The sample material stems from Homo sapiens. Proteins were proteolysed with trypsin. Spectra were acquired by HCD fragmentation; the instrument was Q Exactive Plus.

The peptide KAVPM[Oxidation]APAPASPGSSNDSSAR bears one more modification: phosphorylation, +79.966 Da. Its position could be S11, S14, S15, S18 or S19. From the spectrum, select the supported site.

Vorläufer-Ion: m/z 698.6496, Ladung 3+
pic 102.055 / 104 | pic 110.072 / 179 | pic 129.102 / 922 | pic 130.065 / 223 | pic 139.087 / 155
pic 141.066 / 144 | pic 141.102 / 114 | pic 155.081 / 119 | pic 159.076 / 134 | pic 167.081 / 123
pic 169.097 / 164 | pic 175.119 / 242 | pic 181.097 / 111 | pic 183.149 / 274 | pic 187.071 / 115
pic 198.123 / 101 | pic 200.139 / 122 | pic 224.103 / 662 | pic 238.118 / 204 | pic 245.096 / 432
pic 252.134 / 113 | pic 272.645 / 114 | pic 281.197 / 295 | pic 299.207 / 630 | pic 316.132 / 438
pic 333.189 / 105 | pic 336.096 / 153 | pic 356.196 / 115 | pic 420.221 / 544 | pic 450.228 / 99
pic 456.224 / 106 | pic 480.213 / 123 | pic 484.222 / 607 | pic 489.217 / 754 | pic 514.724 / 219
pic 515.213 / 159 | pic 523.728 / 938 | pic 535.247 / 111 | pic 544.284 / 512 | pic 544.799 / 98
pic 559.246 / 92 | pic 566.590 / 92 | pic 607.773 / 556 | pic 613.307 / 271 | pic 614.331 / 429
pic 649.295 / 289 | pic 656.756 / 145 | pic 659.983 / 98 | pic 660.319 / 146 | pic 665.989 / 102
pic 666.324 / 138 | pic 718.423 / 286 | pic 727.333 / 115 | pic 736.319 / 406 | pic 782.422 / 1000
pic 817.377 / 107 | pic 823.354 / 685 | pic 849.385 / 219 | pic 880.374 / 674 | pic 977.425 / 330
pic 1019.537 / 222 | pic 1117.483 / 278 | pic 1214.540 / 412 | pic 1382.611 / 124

S11 fits y_10^2 at 489.217, y_8 at 823.354 and y_9 at 880.374; the alternative, S14, fails to. The evidence from y_10^2 at 489.217, y_8 at 823.354 and y_9 at 880.374 fits S11 and not S15. Supporting ion data: y_10^2 at 489.217, y_8 at 823.354 and y_9 at 880.374. Fit: S11, not S18. The site is S11, that is, KAVPM[Oxidation]APAPAS[Phospho]PGSSNDSSAR.

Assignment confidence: 0.99
Labelled peaks: y_1 = 175.119, y_3 = 333.189, y_4 = 420.221, y_5 = 535.247, y_6 = 649.295, y_7 = 736.319, y_8 = 823.354, y_9 = 880.374, y_10 = 977.425, y_10^2 = 489.217, y_13^2 = 656.756, b_2 = 200.139, b_3 = 299.207, b_6 = 614.331, b_7^2 = 356.196, b_8 = 782.422, y_10-H2O^2 = 480.213, y_11-H3PO4^2 = 523.728, y_12-H3PO4 = 1117.483, y_12-H3PO4^2 = 559.246, y_13-H3PO4^2 = 607.773, y_16-H3PO4^2 = 727.333, y_18-H3PO4^2 = 849.385, b_3-H2O = 281.197, b_3-H2O^2 = 141.102, b_8-CH4SO = 718.423, b_11-H3PO4 = 1019.537, parent-H3PO4^3 = 665.989, int SA-H2O = 141.066, int PG = 155.081, int SA = 159.076, int AP = 169.097, int PM[Oxidation] = 245.096, int PM[Oxidation]A = 316.132, int PAS[Phospho] = 336.096, int PM[Oxidation]APA = 484.222, parent-H3PO4^3+i = 666.324